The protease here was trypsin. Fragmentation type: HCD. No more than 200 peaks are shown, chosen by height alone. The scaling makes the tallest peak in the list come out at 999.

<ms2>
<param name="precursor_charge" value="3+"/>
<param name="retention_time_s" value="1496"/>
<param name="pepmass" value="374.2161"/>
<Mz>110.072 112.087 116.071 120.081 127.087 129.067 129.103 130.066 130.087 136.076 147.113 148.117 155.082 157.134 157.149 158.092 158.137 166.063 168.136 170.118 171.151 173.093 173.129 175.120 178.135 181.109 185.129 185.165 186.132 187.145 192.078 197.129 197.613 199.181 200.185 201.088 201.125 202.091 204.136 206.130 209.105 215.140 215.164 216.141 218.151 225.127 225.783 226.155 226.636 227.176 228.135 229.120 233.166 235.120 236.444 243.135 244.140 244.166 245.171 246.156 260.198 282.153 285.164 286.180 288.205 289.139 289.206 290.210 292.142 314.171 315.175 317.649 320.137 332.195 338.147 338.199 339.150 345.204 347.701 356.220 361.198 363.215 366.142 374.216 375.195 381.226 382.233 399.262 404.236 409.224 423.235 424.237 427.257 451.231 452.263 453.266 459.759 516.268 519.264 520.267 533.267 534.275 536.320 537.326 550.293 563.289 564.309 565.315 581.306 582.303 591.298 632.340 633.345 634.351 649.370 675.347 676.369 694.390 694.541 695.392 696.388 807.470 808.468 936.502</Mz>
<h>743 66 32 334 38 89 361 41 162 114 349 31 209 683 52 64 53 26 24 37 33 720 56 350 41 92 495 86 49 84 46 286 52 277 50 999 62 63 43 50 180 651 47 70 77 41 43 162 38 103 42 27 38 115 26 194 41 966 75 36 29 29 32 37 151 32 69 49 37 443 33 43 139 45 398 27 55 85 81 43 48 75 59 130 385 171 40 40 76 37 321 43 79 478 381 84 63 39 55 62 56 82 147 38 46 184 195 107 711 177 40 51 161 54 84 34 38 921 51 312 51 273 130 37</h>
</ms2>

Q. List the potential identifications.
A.
1. IAEILEAHPK, 0.99

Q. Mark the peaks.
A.
ion	m/z
immonium H	110.072
y1-18	129.103
y1-17	130.087
y1	147.113
y1 M+1	148.117
a2	157.134
a2 M+1	158.137
int AE-28	173.093
int AH-28	181.109
b2	185.129
b2 M+1	186.132
int IL-28	199.181
int IL-28 M+1	200.185
int AE	201.088
int AE M+1	202.091
int AH	209.105
int EI-28	215.140
int EI-28 M+1	216.141
y2-18	226.155
y4^2	226.636
int IL	227.176
int HP	235.120
int EI	243.135
int EI M+1	244.140
y2	244.166
y2 M+1	245.171
y5-18^2	282.153
a3	286.180
b3	314.171
b3 M+1	315.175
int EAH-18	320.137
int EAH	338.147
int EAH M+1	339.150
y6^2	347.701
int EIL	356.220
y3-18	363.215
prec^3	374.216
y3	381.226
y3 M+1	382.233
a4	399.262
y7^2	404.236
b4	427.257
int LEAH	451.231
y4	452.263
y4 M+1	453.266
y8-18^2	459.759
y5-18	563.289
y5	581.306
y5 M+1	582.303
y6	694.390
y6 M+1	695.392
y7	807.470
y7 M+1	808.468

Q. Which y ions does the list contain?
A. y1, y2, y3, y4, y5, y6 and y7.

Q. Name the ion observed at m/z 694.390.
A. The identity of the m/z 694.390 peak is y6: the last 6 residues (LEAHPK), charge 1+.

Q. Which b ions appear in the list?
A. b2, b3 and b4.